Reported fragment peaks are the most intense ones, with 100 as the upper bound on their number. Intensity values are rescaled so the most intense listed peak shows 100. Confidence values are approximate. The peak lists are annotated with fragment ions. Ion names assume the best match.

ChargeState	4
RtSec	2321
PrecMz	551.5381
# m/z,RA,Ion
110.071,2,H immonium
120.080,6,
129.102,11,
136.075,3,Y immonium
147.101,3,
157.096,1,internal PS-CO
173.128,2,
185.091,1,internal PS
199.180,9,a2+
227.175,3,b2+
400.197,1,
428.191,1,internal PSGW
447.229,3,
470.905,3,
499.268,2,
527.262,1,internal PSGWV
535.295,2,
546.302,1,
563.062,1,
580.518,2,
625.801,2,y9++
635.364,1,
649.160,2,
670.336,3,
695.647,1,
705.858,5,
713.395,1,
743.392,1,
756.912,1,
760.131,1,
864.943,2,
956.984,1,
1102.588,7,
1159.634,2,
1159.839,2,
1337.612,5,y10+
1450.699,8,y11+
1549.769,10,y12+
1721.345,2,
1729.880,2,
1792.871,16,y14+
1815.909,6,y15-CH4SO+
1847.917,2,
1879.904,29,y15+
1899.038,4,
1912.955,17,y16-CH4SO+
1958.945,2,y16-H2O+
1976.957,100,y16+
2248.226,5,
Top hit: LLPSGWVLSHM(ox)ENYKKRE (confidence 90%)
Molecular formula: C99H155N27O28S
Calculated monoisotopic mass: 2202.1256 Da
Error: -1.0 ppm
Bonds covered: 7 of 17
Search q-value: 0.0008
Protein match: Cytochrome c oxidase subunit 8A, mitochondrial (COX8A, P14622)
Residues: 52-69
Organism: Bos taurus
Neutral mass: 2202.123 Da

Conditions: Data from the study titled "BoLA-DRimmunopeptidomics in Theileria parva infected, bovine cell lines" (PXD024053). Sample source (organism): Bos taurus. Cell lysis, BoLA-I depletion then BoLA-DR immunoaffinity capture (ILA-21), acid elution, RP-HPLC fractionation with odd/even pooling; nanoLC-MS/MS on PepMap C18, HCD top20 on Orbitrap Fusion Lumos or Q Exactive HF-X. Digestion enzyme: none used.